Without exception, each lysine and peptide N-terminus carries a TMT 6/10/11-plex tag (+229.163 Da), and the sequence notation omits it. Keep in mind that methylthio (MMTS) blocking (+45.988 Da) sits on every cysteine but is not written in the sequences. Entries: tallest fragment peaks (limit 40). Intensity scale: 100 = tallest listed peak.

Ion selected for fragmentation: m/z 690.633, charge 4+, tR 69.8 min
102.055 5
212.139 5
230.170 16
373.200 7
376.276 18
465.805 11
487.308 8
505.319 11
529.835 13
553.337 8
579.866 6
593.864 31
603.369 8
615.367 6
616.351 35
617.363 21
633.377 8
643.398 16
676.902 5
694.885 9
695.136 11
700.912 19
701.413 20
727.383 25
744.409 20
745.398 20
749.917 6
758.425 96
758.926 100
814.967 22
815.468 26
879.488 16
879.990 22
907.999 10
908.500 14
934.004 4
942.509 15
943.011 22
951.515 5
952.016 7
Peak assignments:
376.276,y1 +K
505.319,y2 +E
616.351,y3 +Q[-17.0265]
745.398,y4 +E
373.200,y4²⁺
465.805,b4²⁺
529.835,b5²⁺ +Q
593.864,b6²⁺ +Q
643.398,b7²⁺ +V
700.912,b8²⁺ +D
758.425,b9²⁺ +D
814.967,b10²⁺ +L
879.488,b11²⁺ +E
907.999,b12²⁺ +G
951.515,b13²⁺ +S
487.308,y2-H2O
727.383,y4-H2O
749.917,b9-NH3²⁺
942.509,b13-H2O²⁺
943.011,b13-NH3²⁺
102.055,Imm-E
230.170,whole tag
701.413,b8²⁺ 13C
758.926,b9²⁺ 13C
815.468,b10²⁺ 13C
879.990,b11²⁺ 13C
908.500,b12²⁺ 13C
952.016,b13²⁺ 13C
Candidates:
1. TKLEQQVDDLEGSLEQ[-17.0265]EK [very weak, 30%]
2. another sequence or form [moderate, 70%]
Measured neutral mass: 2758.503 Da

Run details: Sampled organism(s): Mus musculus. Sample conditions: strain: C57BL/6J; material: quadriceps muscle; extract: TiO2 phosphopeptide enrichment (acetyl-lysine flow-through); sex: male; mixed groups: young, aged, aged + Corylin, pooled reference. Protease for the digest: trypsin. Tandem mass spectra were obtained on Orbitrap Fusion Lumos.